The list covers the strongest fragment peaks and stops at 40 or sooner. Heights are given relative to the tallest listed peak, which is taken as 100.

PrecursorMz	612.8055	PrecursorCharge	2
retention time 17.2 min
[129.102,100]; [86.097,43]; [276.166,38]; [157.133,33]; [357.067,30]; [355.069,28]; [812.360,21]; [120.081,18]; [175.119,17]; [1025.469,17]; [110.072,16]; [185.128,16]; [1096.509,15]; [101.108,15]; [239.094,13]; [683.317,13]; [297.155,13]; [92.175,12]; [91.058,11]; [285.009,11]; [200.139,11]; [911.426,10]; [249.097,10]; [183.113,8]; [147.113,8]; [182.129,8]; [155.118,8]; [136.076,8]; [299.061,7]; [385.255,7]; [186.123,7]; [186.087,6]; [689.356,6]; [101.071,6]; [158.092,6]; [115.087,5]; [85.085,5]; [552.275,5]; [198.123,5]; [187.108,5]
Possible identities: {"KANVEMFETR": "99%"}
Mods: none
Formula: C52H85N15O17S
Theoretical neutral mass: 1223.5969 Da
Precursor mass error: -0.3 ppm
Bonds covered: 8 of 9
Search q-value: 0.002
Protein match: Large ribosomal subunit protein bL9 (rplI, B6EMP3)
Protein positions: 41-50
Species: Aliivibrio salmonicida
Peptide ends: one end was not made by the enzyme
Order not shown by the fragments: F7-E8
Explained peaks:
[129.102,100] <?>; [86.097,43] <?>; [276.166,38] <y2>; [157.133,33] <?>; [357.067,30] <?>; [355.069,28] <?>; [812.360,21] <y6>; [120.081,18] <F immonium>; [175.119,17] <y1>; [1025.469,17] <y8>; [110.072,16] <?>; [185.128,16] <?>; [1096.509,15] <y9>; [101.108,15] <a1>; [239.094,13] <?>; [683.317,13] <y5>; [297.155,13] <b3-NH3>; [92.175,12] <?>; [91.058,11] <?>; [285.009,11] <?>; [200.139,11] <b2>; [911.426,10] <y7>; [249.097,10] <?>; [183.113,8] <b2-NH3>; [147.113,8] <?>; [182.129,8] <b2-H2O>; [155.118,8] <?>; [136.076,8] <?>; [299.061,7] <?>; [385.255,7] <?>; [186.123,7] <?>; [186.087,6] <?>; [689.356,6] <?>; [101.071,6] <?>; [158.092,6] <y1-NH3>; [115.087,5] <?>; [85.085,5] <?>; [552.275,5] <y4>; [198.123,5] <?>; [187.108,5] <?>

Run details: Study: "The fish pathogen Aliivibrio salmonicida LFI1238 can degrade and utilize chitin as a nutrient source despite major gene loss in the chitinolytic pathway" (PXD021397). This sample is of Aliivibrio salmonicida LFI1238 origin. The proteins had been digested by trypsin. These are HCD spectra acquired on Q Exactive.